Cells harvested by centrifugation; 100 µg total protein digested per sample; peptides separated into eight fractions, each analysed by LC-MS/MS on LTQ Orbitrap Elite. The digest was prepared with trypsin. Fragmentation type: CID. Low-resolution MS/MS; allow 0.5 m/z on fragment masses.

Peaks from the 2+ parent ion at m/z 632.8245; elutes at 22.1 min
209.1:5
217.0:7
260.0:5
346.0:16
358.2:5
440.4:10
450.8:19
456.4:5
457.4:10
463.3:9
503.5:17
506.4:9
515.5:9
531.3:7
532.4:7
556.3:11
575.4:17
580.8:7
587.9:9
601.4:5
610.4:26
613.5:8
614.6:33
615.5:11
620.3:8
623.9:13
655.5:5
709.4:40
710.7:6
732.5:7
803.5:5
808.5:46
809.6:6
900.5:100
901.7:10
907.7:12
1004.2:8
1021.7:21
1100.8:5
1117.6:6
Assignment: DKNVVVFQC[Carbamidomethyl]R 99%
Precursor mass error: -3.9 ppm
Neutral mass: 1263.634 Da
Order not shown by the fragments: Q8-R10
Annotated peaks: 358.2 (b3) | 440.4 (b4-NH3) | 457.4 (b4) | 463.3 (y3) | 556.3 (b5) | 575.4 (y9^2) | 610.4 (y4) | 623.9 (p-H2O^2) | 655.5 (b6) | 709.4 (y5) | 808.5 (y6) | 809.6 (y6 isotope) | 907.7 (y7) | 1021.7 (y8)